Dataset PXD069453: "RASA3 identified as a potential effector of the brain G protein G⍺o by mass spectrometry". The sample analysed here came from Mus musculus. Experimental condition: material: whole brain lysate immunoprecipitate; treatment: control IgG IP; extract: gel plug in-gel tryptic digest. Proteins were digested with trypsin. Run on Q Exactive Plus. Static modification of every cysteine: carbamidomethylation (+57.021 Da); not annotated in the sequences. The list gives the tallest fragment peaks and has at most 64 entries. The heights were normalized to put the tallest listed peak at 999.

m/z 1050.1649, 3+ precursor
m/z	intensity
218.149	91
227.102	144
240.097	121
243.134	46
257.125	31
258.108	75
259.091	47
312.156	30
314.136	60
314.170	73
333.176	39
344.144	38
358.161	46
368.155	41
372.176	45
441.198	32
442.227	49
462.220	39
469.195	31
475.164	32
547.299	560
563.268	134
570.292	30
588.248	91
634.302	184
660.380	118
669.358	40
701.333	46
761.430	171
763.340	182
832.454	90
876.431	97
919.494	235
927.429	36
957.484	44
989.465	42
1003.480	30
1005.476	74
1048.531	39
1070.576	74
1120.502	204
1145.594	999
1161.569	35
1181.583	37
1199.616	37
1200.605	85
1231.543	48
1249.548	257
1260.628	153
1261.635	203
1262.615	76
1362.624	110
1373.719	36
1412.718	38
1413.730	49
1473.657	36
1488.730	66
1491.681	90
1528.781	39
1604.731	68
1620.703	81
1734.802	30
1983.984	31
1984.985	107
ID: ALEQQVEEMKTQLEELEDELQ(deam)ATEDAK (0.99)
Modified residues: deamidation on Q21 | Formula: C131H214N32O55S | Theoretical neutral mass: 3147.4653 Da | Bonds covered: 18 of 26 | Protein match: Myosin-9 (Myh9, Q8VDD5) | Taxon: Mus musculus | Neutral mass: 3147.473 Da | Order taken from the database: A1-E3, M9-L13, A26-K27
Fragment assignments:
218.149	91	y2
227.102	144	unknown
240.097	121	unknown
243.134	46	unknown
257.125	31	unknown
258.108	75	unknown
259.091	47	unknown
312.156	30	unknown
314.136	60	unknown
314.170	73	b3
333.176	39	y3
344.144	38	unknown
358.161	46	internal VEE
368.155	41	unknown
372.176	45	internal LEE
441.198	32	unknown
442.227	49	b4
462.220	39	y4
469.195	31	unknown
475.164	32	unknown
547.299	560	unknown
563.268	134	y5
570.292	30	b5
588.248	91	unknown
634.302	184	y6
660.380	118	unknown
669.358	40	b6
701.333	46	unknown
761.430	171	unknown
763.340	182	y7
832.454	90	unknown
876.431	97	y8
919.494	235	unknown
927.429	36	b8
957.484	44	unknown
989.465	42	unknown
1003.480	30	unknown
1005.476	74	y9
1048.531	39	unknown
1070.576	74	unknown
1120.502	204	y10
1145.594	999	unknown
1161.569	35	unknown
1181.583	37	unknown
1199.616	37	unknown
1200.605	85	unknown
1231.543	48	y11-18
1249.548	257	y11
1260.628	153	unknown
1261.635	203	unknown
1262.615	76	unknown
1362.624	110	y12
1373.719	36	unknown
1412.718	38	unknown
1413.730	49	unknown
1473.657	36	y13-18
1488.730	66	unknown
1491.681	90	y13
1528.781	39	b13
1604.731	68	unknown
1620.703	81	y14
1734.802	30	unknown
1983.984	31	unknown
1984.985	107	unknown